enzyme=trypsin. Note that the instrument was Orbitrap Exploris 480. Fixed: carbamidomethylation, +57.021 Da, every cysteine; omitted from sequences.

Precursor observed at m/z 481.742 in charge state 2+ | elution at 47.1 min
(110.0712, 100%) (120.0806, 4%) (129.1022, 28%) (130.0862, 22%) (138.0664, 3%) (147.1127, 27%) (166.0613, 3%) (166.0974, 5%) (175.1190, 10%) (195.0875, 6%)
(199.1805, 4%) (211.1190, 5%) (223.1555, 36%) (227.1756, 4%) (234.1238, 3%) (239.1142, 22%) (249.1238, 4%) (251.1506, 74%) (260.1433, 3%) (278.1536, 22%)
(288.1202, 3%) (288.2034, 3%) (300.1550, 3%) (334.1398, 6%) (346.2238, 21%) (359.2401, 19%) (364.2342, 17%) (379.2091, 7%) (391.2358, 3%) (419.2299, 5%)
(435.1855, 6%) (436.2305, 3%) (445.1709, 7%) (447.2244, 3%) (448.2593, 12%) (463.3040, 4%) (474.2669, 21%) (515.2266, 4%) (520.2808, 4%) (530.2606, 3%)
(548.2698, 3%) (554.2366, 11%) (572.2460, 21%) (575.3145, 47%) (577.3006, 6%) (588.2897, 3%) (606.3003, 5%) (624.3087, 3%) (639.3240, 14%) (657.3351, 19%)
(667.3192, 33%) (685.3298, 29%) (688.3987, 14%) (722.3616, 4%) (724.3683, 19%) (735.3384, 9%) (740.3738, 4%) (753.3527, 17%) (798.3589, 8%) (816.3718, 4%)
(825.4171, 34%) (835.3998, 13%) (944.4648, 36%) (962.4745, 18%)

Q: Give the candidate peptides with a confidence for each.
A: HTFEGLMK
Est. probability: 0.99

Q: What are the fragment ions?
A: imm(H) = 110.07, imm(F) = 120.08, y1-H2O = 129.10, y1-NH3 = 130.09, y1 = 147.11, a2 = 211.12, b2 = 239.11, internal TF = 249.12, y2-H2O = 260.14, y2 = 278.15, internal EGL = 300.16, internal FEG = 334.14, y3 = 391.24, internal TFEG = 435.19, internal FEGL = 447.22, y4 = 448.26, b4 = 515.23, b5-H2O = 554.24, b5 = 572.25, y5 = 577.30, a6 = 657.34, b6-H2O = 667.32, b6 = 685.33, y6 = 724.37, b7-H2O = 798.36, b7 = 816.37, y7 = 825.42, parent = 962.47

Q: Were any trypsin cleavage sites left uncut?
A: Count: 0.

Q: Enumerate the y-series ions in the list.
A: y1, y2, y3, y4, y5, y6 and y7.

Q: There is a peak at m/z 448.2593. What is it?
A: m/z 448.2593 = y4; the last 4 residues (GLMK), charge 1+.

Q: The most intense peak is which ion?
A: At m/z 110.0712 the ion is imm(H), which denotes the immonium ion of histidine.